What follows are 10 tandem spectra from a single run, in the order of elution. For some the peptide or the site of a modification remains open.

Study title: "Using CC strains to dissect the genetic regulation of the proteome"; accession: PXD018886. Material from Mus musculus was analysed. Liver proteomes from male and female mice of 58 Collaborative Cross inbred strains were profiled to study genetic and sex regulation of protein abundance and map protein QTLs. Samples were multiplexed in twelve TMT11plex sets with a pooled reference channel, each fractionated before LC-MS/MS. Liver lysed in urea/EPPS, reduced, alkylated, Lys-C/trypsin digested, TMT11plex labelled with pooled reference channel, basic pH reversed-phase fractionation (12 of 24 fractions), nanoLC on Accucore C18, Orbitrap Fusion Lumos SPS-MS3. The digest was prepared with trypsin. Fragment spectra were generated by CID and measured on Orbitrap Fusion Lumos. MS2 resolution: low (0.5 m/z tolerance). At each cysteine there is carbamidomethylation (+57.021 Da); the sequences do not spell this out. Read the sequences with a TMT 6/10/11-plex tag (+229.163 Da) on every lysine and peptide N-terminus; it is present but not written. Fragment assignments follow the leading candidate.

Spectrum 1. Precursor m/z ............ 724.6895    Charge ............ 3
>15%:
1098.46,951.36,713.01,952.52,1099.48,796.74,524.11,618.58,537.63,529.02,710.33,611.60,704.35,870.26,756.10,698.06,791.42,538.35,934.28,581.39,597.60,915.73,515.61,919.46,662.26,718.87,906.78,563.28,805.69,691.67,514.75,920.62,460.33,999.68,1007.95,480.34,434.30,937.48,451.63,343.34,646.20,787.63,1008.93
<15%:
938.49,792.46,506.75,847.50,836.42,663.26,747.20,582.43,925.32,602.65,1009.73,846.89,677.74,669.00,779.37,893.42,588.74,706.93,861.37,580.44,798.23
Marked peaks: none made
Best hit: unassigned

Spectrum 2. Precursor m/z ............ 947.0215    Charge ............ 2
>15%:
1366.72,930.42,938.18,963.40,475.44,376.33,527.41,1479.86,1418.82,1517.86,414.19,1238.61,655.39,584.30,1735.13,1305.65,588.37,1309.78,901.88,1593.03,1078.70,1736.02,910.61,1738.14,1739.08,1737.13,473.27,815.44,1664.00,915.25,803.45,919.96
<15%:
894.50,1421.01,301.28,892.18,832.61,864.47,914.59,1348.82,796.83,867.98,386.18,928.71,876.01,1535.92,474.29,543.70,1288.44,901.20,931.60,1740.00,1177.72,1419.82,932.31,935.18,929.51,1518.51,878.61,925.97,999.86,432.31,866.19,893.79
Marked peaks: b1 at 301.28 | y1 at 376.33 | a2 at 386.18 | b2 at 414.19 | y2 at 475.44 | b3 at 527.41 | b4 at 584.30 | y3 at 588.37 | b5 at 655.39 | y5 at 803.45 | b6 at 815.44 | b7 at 930.42 | b7 M+1 at 931.60 | p-H2O(2+) at 938.18 | y6 at 963.40 | y7 at 1078.70 | b9 at 1177.72 | y8 at 1238.61 | b10 at 1305.65 | y9 at 1309.78 | y10 at 1366.72 | b11 at 1418.82 | b11 M+1 at 1419.82 | y11 at 1479.86 | b12 at 1517.86 | y12 at 1593.03
Best hit: ALLGACDCSQIVK (prob. 90%)

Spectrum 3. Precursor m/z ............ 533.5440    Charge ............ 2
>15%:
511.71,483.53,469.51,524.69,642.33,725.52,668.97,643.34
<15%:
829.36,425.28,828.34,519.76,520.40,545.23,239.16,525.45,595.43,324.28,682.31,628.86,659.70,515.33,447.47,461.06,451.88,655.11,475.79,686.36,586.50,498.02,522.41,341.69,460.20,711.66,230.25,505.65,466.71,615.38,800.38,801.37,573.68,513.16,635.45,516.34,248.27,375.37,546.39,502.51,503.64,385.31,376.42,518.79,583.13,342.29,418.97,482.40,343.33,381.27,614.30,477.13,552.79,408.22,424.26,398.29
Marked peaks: none made
Best hit: unidentified

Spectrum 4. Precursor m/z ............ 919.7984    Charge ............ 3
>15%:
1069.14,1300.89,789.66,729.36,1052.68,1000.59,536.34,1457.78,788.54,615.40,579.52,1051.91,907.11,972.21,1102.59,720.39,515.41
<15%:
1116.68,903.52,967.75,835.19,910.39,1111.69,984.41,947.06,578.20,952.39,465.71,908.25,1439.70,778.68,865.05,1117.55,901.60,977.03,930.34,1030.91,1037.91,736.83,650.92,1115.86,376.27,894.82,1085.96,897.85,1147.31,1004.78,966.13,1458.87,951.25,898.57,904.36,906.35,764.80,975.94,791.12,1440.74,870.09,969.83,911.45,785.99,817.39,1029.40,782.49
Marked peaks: y1 at 376.27 | y2 at 536.34 | b10(2+) at 650.92 | y11-H2O(2+) at 720.39 | y11(2+) at 729.36 | y12(2+) at 764.80 | b13(2+) at 778.68 | b5 at 817.39 | y14(2+) at 865.05 | b15(2+) at 903.52 | b6 at 930.34 | b16(2+) at 947.06 | y6 at 952.39 | b17(2+) at 1004.78 | b19-H2O(2+) at 1102.59 | b10 at 1300.89 | y11 at 1457.78 | y11 M+1 at 1458.87
Best hit: CEIQGLVEAAPGTSYSDTICK (prob. 99%)

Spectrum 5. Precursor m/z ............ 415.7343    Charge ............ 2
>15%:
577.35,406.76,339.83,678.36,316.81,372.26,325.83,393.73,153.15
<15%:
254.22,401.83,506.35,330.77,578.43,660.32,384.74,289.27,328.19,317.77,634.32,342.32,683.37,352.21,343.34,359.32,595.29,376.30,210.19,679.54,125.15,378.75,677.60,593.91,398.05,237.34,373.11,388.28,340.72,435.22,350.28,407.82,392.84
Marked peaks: none made
Best hit: none found

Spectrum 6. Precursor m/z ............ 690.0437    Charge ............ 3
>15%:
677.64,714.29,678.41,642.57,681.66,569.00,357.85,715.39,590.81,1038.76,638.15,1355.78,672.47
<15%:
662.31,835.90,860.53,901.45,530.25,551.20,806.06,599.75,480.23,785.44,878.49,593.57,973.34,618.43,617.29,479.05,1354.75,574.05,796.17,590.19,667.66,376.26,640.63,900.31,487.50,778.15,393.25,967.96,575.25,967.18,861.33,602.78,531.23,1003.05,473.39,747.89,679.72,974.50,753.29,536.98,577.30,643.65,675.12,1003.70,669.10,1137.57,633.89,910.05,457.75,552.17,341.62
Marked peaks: none made
Best hit: no reliable match

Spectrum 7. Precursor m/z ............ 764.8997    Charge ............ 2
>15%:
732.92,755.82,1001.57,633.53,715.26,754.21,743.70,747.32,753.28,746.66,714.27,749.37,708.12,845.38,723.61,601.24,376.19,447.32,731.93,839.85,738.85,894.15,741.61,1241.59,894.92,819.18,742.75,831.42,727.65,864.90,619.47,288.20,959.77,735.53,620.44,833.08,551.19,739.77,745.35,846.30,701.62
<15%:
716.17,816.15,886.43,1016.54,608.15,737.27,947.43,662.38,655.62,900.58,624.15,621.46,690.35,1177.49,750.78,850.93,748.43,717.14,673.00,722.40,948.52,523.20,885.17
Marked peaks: none made
Best hit: no peptide assigned

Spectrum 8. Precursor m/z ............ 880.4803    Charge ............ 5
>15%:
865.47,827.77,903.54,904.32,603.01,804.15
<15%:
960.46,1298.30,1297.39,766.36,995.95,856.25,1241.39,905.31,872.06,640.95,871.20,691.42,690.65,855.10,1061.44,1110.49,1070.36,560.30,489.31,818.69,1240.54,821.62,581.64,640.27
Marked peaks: b10(2+) or b18(3+) at 804.15 | b19(3+) at 827.77 | b20(3+) at 865.47 | y14(2+) at 903.54 | y15(2+) at 960.46 | b20(2+) at 1297.39
Best hit: EHVLEDAKPESISDTADLALPPEM[Oxidation]PILIDSHALK (prob. 90%)

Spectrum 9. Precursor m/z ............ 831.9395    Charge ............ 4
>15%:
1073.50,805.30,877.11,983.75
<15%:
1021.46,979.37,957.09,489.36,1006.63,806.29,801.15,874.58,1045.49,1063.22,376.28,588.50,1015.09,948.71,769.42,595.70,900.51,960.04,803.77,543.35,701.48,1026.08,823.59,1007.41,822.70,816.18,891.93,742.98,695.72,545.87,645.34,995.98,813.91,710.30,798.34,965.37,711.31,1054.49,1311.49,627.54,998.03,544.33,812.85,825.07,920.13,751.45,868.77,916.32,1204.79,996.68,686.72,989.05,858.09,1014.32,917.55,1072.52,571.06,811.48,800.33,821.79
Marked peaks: none made
Best hit: unassigned

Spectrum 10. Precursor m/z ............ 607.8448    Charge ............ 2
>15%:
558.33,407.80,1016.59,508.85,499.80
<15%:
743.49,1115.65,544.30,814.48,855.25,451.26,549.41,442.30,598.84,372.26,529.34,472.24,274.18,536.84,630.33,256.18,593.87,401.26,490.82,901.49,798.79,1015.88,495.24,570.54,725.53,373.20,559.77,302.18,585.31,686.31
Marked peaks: none made
Best hit: unassigned